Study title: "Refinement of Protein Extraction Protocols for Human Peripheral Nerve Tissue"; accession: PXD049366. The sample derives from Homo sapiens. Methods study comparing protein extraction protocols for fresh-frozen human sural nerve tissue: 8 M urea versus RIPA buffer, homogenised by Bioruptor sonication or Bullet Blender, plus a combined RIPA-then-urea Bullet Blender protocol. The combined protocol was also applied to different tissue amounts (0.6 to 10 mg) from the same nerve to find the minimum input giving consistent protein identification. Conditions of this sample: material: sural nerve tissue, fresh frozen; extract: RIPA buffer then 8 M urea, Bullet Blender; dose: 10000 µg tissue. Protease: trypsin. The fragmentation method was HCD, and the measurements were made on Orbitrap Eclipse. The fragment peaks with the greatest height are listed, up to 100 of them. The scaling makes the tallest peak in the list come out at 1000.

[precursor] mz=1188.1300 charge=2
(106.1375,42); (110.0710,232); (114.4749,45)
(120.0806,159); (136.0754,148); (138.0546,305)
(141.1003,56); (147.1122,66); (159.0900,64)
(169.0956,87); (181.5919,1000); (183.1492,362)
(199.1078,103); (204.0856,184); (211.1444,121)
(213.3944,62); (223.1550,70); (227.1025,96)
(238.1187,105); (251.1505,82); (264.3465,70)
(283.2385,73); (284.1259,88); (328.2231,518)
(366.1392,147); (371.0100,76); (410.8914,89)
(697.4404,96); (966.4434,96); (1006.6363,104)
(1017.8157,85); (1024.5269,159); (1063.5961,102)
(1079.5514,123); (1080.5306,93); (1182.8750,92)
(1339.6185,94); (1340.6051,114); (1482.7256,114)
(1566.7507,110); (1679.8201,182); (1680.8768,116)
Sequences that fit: {"HLEGLSEEAIMELNLPTGIPIV": "90%"}
Modifications: none
Matched intensity: 27%
Cleavages seen: 7 of 21
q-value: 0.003
Protein: Phosphoglycerate mutase 1 (PGAM1, P18669)
Protein positions: 196-217
Observed mass: 2374.245 Da
Specificity: one end was not made by the enzyme
Order not shown by the fragments: H1-L2, E3-A9, M11-E12, L13-N14, P16-I19, P20-V22
Peak identities: 328.2231 y3; 251.1505 b2; 966.4434 b9; 1079.5514 b10; 1339.6185 b12; 1566.7507 b14; 1679.8201 b15; 1024.5269 b19^2; 223.1550 a2; 110.0710 immonium H